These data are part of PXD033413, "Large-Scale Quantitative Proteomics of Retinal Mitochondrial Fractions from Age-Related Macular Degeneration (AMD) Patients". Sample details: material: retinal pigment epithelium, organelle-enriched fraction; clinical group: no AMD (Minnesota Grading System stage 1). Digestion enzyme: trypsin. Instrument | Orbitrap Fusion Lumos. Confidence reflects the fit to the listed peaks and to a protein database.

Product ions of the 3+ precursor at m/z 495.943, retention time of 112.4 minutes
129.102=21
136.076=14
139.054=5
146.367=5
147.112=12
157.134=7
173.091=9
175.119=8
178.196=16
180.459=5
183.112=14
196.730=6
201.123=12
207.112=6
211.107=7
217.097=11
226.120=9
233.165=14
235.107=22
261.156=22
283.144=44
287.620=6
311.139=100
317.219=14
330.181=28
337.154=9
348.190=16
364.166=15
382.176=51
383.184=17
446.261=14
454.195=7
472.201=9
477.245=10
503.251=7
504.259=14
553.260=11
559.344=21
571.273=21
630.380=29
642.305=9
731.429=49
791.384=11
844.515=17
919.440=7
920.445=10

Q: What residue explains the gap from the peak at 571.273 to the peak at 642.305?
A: The two peaks differ by 71.032; this matches alanine (A), residue mass 71.037.

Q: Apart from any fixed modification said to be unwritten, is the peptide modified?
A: No.

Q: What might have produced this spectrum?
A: EVENVAITALEGLK
Estimated confidence: 99%
Not ruled out: none

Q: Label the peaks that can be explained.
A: y7 731.429, y6 630.380, y5 559.344, y1-H2O 129.102, b5 571.273, y8 844.515, y4 446.261, y3 317.219, y1 147.112, a2 201.123, b5-H2O 553.260, b4 472.201, b6 642.305, b2-H2O 211.107, b4-H2O 454.195